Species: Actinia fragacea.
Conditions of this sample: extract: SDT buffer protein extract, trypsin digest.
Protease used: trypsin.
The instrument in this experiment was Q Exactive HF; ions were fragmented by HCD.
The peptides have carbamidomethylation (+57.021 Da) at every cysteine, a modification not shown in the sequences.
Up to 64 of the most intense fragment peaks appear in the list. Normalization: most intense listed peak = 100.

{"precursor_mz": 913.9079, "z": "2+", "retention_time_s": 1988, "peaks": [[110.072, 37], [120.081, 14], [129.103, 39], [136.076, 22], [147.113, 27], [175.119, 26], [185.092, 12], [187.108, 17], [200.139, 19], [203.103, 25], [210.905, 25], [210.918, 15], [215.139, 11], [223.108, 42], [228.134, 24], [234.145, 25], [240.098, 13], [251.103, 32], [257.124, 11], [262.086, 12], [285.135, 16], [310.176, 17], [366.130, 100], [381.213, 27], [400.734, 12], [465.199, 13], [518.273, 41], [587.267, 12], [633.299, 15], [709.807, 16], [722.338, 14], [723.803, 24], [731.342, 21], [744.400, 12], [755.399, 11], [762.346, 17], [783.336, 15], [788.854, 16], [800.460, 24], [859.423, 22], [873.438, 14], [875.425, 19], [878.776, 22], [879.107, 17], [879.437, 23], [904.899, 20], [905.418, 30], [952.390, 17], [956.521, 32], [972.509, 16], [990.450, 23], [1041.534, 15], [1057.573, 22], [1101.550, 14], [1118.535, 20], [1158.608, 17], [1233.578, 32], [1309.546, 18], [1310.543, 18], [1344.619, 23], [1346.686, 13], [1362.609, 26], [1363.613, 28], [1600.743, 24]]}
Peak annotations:
110.072 imm. H
120.081 imm. F
129.103 y(1)-H2O
136.076 imm. Y
147.113 y(1)
223.108 a(2)
234.145 y(2)
251.103 b(2)
285.135 int(HF)
366.130 b(3)
381.213 y(3)
465.199 b(4)
518.273 y(4)
633.299 y(5)
722.338 y(12)-H2O++
723.803 b(12)++
731.342 y(12)++
762.346 y(6)
788.854 y(13)++
875.425 y(7)
904.899 prec-H2O++
952.390 b(8)
990.450 y(8)
1233.578 y(10)
1309.546 b(11)
1310.543 b(11) 13C
1344.619 y(11)-H2O
1362.609 y(11)
1363.613 y(11) 13C
Plausible peptides:
* SYDVEDKDLEDHFSK: 99%
Modifications: none
Monoisotopic mass: 1825.8006 Da
Bond coverage: 12 of 14
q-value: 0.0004
Specificity: one end was not made by the enzyme